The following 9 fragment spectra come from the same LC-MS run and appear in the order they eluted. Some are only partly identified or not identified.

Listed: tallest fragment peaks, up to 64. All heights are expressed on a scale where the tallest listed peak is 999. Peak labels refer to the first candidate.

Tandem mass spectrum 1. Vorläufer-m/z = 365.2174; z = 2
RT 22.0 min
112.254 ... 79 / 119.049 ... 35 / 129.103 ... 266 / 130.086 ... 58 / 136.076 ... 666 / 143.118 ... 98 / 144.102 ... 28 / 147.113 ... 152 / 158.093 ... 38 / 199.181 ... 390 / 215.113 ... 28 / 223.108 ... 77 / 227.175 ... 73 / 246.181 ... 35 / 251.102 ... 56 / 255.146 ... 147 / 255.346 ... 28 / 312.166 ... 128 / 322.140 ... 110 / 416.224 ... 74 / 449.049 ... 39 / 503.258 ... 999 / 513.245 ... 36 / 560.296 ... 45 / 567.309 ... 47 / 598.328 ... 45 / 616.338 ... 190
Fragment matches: none made
Proposed sequence: unassigned

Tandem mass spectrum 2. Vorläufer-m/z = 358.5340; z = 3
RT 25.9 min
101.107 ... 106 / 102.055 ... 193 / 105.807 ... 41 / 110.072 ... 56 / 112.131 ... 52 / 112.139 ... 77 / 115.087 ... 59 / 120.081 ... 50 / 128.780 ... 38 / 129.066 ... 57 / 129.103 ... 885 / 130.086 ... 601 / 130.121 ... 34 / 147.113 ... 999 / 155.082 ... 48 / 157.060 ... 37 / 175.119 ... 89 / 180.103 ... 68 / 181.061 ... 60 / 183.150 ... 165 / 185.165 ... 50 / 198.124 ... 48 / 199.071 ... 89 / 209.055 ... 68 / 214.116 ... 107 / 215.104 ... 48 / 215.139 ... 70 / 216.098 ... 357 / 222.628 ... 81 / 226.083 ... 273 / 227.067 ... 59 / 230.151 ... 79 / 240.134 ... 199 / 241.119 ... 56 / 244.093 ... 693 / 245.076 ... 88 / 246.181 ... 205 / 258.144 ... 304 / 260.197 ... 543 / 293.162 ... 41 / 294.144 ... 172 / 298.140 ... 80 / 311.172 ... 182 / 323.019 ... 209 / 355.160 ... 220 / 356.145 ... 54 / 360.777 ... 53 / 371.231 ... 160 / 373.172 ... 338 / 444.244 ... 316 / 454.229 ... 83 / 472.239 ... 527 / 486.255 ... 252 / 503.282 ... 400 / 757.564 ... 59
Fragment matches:
147.11 y(1) +K
260.20 y(2) +I
503.28 y(4) +NE
258.14 b(2) +KE
373.17 b(3) +D
472.24 b(4) +V
129.10 y(1)-H2O
130.09 y(1)-NH3
371.23 y(3)-H2O
486.26 y(4)-NH3
293.16 y(5)-NH3++
240.13 b(2)-H2O
241.12 b(2)-NH3
355.16 b(3)-H2O
356.15 b(3)-NH3
454.23 b(4)-H2O
101.11 a(1)
230.15 a(2)
444.24 a(4)
214.12 VN internal
215.10 DV internal
216.10 NE-CO internal
226.08 NE-H2O internal
227.07 ED-H2O internal
244.09 NE internal
245.08 ED internal
102.06 imm E
Proposed sequence: KEDVVNEIK [0.95]

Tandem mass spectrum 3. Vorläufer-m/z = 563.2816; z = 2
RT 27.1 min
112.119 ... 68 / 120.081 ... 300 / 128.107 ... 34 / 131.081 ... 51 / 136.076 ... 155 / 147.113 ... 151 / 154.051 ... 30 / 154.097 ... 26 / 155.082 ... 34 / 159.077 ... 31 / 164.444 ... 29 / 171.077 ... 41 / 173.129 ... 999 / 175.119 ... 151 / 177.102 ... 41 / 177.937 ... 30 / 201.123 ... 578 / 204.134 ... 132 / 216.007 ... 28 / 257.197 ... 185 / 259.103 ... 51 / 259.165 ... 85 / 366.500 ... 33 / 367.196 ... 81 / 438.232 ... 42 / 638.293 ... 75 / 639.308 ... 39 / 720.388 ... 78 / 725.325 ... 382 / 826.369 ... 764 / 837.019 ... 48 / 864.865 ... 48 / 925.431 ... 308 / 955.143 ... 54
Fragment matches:
175.12 y(1) +R
638.29 y(5)
725.33 y(6) +S
826.37 y(7) +T
925.43 y(8) +V
201.12 b(2) +SL
173.13 a(2)
259.10 SGN internal
136.08 imm Y
Proposed sequence: SLVTSGNYER [0.90]

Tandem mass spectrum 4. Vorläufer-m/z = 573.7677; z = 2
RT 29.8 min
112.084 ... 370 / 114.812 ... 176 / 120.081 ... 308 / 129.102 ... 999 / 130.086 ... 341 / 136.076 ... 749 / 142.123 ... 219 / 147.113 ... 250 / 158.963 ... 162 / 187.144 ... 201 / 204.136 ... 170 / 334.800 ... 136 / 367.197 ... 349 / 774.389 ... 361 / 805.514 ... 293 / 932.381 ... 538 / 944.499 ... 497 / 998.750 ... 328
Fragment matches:
147.11 y(1) +K
204.14 y(2) +G
367.20 y(3) +Y
932.38 y(8)
129.10 y(1)-H2O
130.09 y(1)-NH3
187.14 a(2)
120.08 imm F
136.08 imm Y
Proposed sequence: ITGC[Carbamidomethyl]NFSYGK [0.90]

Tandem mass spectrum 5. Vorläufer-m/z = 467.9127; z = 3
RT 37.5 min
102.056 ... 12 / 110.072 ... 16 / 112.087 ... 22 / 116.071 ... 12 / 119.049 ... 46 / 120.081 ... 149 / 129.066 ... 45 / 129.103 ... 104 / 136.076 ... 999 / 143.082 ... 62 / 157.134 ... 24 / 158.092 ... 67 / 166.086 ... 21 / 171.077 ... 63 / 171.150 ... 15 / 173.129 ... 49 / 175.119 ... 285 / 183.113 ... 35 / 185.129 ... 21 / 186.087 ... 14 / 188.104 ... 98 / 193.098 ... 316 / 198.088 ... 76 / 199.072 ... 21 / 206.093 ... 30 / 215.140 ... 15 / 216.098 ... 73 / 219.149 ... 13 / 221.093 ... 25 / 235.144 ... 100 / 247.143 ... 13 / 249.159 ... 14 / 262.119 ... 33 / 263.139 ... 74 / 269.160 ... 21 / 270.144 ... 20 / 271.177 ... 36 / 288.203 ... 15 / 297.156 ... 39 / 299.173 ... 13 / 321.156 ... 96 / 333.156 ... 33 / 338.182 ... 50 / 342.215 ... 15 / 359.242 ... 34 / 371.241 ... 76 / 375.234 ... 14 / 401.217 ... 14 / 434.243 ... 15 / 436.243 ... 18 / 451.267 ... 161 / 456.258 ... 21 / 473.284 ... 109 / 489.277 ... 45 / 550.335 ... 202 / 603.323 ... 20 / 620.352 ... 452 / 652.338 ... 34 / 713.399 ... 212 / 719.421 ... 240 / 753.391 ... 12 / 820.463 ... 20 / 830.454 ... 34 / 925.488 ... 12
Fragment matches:
175.12 y(1) +R
375.23 y(3) +TV
489.28 y(4) +N
652.34 y(5) +Y
753.39 y(6) +T
158.09 y(1)-NH3
102.06 imm E
112.09 imm R-NH3
120.08 imm F
136.08 imm Y
Proposed sequence: MKEFITYNTVR [0.75]
Probably mixed in: NTVFNALR/2 at m/z 467.76, with b(2) 216.10, y(2) 288.20, y(3) 359.24, y(4) 473.28, y(5) 620.35, y(6) 719.42, y(7) 820.46

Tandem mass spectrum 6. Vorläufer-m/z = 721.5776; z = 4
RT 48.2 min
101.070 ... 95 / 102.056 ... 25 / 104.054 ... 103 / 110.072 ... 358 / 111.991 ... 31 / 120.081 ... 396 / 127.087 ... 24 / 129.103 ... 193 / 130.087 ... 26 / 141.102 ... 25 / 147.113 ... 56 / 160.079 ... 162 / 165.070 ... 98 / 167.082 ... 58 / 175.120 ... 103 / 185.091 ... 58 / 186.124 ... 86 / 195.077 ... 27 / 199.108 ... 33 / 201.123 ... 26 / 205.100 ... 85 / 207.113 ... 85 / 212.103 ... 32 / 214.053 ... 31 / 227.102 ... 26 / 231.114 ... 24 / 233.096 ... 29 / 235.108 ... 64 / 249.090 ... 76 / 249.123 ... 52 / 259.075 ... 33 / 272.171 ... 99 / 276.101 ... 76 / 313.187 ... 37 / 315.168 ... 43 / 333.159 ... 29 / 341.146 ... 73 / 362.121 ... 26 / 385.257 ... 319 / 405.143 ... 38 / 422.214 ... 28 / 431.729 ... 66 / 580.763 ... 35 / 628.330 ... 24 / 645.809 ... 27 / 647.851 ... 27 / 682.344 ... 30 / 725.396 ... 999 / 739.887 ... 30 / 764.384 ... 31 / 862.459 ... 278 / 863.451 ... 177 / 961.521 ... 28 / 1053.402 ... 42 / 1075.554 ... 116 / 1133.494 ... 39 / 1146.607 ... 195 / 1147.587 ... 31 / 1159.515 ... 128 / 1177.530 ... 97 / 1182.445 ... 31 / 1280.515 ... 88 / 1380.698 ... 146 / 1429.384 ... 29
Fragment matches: none made
Proposed sequence: no peptide assigned
A peptide near this m/z would explain some peaks: M[Oxidation]TMQEFSFANVHPQDLPR/3 at m/z 722.00, with y(1) 175.12, b(2) 249.09, y(2) 272.17, y(3) 385.26, y(6) 725.40, y(8) 961.52, y(10) 1146.61, y(12) 1380.70

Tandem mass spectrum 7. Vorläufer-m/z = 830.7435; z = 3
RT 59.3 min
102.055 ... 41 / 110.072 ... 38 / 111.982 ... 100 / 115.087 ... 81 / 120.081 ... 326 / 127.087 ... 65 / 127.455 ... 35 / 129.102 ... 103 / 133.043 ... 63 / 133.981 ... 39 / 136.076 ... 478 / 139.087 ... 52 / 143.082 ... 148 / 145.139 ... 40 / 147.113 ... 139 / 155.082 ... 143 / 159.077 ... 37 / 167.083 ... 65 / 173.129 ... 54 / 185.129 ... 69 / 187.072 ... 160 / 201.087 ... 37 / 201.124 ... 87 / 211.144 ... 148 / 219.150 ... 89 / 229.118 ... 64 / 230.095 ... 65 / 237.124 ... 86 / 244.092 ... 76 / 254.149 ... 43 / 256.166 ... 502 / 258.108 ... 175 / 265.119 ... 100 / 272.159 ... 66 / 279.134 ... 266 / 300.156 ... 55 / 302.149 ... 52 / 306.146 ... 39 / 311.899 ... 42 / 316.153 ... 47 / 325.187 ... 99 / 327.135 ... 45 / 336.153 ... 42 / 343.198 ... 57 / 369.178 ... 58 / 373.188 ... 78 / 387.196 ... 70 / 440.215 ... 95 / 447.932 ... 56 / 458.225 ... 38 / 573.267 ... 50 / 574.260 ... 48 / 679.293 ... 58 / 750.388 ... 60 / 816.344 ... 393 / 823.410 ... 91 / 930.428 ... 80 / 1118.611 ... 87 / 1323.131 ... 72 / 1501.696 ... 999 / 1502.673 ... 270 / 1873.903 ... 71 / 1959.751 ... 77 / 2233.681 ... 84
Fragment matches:
147.11 y(1) +K
679.29 y(6)
816.34 y(7) +H
1501.70 y(14)
143.08 b(2) +AA
256.17 b(3) +L
129.10 y(1)-H2O
115.09 a(2)
127.09 PG-CO internal
155.08 PG internal
159.08 DA-CO internal
173.13 LS-CO internal
185.13 AL internal
187.07 DA internal
201.09 AE internal
201.12 LS internal
229.12 LD internal
258.11 DAA internal
300.16 LDA internal
302.15 PGF internal
306.15 AAY internal
316.15 SLD internal
373.19 PGFA internal
573.27 PGFAEA internal
102.06 imm E
110.07 imm H
120.08 imm F
136.08 imm Y
Proposed sequence: AALLSLDAAYPGFAEAIHSDNSEK [0.80]

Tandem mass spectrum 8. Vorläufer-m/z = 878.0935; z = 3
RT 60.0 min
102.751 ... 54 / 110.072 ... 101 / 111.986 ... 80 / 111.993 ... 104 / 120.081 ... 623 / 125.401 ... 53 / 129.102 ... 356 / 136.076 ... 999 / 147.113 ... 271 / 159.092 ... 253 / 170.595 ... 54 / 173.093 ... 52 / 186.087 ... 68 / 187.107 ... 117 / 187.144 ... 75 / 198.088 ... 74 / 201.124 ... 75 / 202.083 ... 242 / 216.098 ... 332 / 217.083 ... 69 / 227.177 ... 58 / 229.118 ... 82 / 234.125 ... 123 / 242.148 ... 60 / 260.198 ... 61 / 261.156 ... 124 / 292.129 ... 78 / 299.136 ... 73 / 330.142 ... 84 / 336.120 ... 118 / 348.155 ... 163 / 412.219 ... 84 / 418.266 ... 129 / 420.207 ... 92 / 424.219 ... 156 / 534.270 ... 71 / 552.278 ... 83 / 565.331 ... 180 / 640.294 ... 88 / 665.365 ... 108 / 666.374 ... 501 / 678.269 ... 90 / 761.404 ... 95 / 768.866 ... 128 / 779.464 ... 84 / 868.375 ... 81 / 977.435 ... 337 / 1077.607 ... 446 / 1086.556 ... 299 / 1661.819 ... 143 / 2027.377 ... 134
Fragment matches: none made
Proposed sequence: unassigned
A peptide near this m/z would explain some peaks: YGDENVGQIITFGTLK/2 at m/z 877.95, with y(1) 147.11, y(2) 260.20, b(3) 336.12, y(4) 418.27, y(5) 565.33, b(6) 678.27, y(7) 779.46

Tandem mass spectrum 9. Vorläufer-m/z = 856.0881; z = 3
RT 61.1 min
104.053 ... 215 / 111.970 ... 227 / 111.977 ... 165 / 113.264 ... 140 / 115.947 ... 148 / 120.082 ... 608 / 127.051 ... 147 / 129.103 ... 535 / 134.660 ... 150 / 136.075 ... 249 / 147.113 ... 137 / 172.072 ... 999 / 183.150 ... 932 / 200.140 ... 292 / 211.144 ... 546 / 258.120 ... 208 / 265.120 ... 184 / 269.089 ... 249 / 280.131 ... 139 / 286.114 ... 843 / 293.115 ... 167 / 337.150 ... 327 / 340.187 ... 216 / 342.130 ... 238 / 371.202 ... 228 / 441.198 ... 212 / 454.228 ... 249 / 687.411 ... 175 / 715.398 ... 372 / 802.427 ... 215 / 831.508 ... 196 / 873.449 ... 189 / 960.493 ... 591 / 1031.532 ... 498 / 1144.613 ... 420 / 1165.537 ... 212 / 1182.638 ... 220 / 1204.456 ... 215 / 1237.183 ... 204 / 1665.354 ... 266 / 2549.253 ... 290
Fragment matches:
147.11 y(1) +K
715.40 y(6)
802.43 y(7) +S
960.49 y(9) +SA
1031.53 y(10) +A
1144.61 y(11) +L
172.07 b(2) +GN
286.11 b(3) +N
129.10 y(1)-H2O
269.09 b(3)-NH3
258.12 a(3)
183.15 PI-CO internal
211.14 PI internal
265.12 EY-CO internal
293.12 EY internal
340.19 PIE internal
342.13 PDE internal
441.20 PDEV internal
454.23 PIEN internal
104.05 imm M
120.08 imm F
136.08 imm Y
Proposed sequence: GNNIEYMPIENFLASASPDEVKK [0.90]

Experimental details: Conditions of this sample: organism: Treponema pedis; material: cell pellet. Enzymatic digestion was performed using trypsin. Data were collected on Q Exactive.